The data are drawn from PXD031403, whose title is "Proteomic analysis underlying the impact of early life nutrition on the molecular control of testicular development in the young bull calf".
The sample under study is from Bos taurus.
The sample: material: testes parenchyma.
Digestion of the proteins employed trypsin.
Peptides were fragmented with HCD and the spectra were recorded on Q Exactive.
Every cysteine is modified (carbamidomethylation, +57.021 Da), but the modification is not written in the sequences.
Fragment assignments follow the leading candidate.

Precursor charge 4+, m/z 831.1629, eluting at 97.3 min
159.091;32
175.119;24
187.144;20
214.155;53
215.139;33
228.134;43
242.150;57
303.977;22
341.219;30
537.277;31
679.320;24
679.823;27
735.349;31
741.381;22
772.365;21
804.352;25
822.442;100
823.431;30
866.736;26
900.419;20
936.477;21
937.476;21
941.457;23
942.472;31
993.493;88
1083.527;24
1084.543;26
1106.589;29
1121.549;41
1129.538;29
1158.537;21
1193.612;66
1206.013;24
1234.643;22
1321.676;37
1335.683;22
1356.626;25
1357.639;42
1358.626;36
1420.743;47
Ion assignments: 175.119 (y1 +R), 741.381 (y6), 941.457 (y8 +EA), 735.349 (y13++), 772.365 (y22+++), 866.736 (y24+++ +PW), 159.091 (imm W)
Suggested sequence: AAGGLQLLPWPHGEPGAAEPSACLEAATHAWR
Confidence in the match: about even, 60%
Lower-ranked matches: n/a
Measured neutral mass: 3320.622 Da